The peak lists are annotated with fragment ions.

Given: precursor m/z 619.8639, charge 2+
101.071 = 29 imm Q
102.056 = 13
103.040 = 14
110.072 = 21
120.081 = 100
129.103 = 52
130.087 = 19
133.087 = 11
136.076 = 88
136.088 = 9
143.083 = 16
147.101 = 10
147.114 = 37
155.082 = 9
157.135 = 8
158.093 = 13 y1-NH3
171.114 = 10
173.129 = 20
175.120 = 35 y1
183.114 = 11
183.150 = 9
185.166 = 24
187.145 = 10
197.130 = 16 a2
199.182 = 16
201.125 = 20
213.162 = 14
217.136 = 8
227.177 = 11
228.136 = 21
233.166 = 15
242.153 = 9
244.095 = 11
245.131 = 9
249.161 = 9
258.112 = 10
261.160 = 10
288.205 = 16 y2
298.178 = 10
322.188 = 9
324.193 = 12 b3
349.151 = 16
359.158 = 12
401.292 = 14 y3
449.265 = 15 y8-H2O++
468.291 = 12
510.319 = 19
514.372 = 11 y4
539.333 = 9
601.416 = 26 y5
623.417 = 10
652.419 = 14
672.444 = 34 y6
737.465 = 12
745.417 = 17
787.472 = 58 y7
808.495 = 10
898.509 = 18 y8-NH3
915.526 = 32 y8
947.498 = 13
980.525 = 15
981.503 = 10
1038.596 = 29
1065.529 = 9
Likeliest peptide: (-17.03)-QLVQDASLLLR (0.99)
Modified residues: cyclisation to pyroglutamate on the N-terminus; Calculated mass: 1237.7030 Da; Error: +8.2 ppm; Share of listed intensity explained: 27%; Bond coverage: 8 of 10; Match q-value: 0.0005; Protein: Large ribosomal subunit protein bL19m (IMG1, P25626); Protein positions: 101-111; Observed mass: 1237.713 Da

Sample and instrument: Organism: Saccharomyces cerevisiae. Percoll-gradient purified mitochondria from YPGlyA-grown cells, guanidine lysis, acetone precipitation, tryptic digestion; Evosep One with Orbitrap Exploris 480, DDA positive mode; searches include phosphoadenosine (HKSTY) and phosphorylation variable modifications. Recorded for this sample: material: mitochondria; genotype: fmp40 deletion; method: Orbitrap Exploris 480, DDA positive mode. Digestion enzyme: trypsin. The method of fragmentation was HCD.